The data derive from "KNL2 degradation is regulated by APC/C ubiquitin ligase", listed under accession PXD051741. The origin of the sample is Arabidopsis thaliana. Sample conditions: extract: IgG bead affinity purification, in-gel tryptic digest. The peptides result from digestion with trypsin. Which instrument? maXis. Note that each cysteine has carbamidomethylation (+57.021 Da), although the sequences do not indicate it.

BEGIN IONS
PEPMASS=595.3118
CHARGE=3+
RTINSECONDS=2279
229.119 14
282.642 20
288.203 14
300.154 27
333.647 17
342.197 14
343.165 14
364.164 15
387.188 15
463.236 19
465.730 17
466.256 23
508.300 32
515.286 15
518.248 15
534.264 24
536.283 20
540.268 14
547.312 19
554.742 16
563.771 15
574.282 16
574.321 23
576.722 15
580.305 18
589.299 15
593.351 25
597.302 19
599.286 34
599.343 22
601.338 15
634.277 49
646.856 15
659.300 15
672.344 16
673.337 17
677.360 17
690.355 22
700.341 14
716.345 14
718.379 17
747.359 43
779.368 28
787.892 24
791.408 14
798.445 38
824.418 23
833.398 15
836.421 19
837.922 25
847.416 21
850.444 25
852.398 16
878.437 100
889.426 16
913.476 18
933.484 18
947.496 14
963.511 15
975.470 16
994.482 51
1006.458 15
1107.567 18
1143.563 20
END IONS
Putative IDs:
1. IPVETHIFEGNETGIK - 90%
Modifications: none; Molecular formula: C80H126N20O26; Calculated monoisotopic mass: 1782.9152 Da; Intensity explained: 12%; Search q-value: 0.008; Measured neutral mass: 1782.914 Da; Order taken from the database: I1-E4, T5-H6, G10-N11, E12-K16
Marked peaks: 994.482 (y9), 847.416 (y8), 547.312 (y5), 1107.567 (y10), 677.360 (b6), 673.337 (y12++), 718.379 (y7)